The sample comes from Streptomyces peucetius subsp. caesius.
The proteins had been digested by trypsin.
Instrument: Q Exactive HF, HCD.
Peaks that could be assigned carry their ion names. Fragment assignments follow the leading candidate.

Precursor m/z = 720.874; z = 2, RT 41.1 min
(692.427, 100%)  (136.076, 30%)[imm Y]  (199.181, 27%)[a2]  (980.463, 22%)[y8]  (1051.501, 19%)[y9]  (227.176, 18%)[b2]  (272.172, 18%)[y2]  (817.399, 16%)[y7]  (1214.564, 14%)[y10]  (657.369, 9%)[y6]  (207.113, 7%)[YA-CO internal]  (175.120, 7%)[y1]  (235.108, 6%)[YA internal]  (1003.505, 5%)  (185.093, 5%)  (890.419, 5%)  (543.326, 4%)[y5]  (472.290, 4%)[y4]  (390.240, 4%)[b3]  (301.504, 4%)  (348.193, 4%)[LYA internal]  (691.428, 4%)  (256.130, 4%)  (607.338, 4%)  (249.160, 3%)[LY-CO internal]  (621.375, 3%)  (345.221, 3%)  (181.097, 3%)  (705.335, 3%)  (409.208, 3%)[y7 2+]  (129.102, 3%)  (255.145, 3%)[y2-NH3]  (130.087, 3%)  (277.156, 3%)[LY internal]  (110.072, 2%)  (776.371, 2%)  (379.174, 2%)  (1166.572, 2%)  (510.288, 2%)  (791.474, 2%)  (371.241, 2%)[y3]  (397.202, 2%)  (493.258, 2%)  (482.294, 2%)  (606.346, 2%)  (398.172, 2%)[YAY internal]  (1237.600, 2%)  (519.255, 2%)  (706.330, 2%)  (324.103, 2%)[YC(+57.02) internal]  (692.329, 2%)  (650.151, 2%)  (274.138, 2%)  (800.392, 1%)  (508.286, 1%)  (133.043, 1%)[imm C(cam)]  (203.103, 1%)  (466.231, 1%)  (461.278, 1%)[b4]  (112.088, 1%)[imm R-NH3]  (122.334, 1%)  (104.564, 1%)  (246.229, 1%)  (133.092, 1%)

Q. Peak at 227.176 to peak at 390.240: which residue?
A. The two peaks differ by 163.064; this matches tyrosine (Y), residue mass 163.063.

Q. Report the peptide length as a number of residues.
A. It contains 12 residues.

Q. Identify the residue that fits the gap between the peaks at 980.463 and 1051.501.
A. Subtraction gives 71.038, which matches the residue mass of alanine (A) (71.037).

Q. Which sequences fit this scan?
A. LLYAYC(+57.02)NATVPR [almost certain]
Probably co-isolated: TTAYLNAWSQER (2+, m/z 720.35): 203.103 b2 | 274.138 b3 | 519.255 y4 | 705.335 y5 | 776.371 y6 | 890.419 y7 | 1237.600 y10